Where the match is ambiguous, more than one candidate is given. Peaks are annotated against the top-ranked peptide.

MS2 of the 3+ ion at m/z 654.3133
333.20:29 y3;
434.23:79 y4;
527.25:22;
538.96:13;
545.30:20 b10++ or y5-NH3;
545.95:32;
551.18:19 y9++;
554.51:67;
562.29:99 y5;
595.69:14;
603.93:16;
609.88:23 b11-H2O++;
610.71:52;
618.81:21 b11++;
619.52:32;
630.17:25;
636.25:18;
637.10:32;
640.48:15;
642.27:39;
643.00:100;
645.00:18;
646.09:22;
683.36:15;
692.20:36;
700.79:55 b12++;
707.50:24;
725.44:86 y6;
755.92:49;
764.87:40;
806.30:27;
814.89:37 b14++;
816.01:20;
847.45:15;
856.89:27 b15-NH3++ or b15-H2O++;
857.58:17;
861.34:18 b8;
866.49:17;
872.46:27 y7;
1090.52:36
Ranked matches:
1. VAHATYAFNNFYQTTGR (90%)
Molecular formula: C89H125N25O26
Theoretical neutral mass: 1959.9228 Da
Backbone bonds with an ion: 6 of 16
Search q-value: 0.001
Protein's organism: Oryza sativa
Measured neutral mass: 1959.918 Da
Residues the ladder does not order: V1-F8, T15-R17

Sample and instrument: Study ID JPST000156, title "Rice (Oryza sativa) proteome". Material from Oryza sativa was analysed. Sample details: material: undifferentiated cultured cells; extract: tryptic digest; fraction: IEF fraction 5. The enzyme used for digestion was trypsin. MS instrument: LTQ Orbitrap. Expect fragment mass errors of up to 0.5 m/z.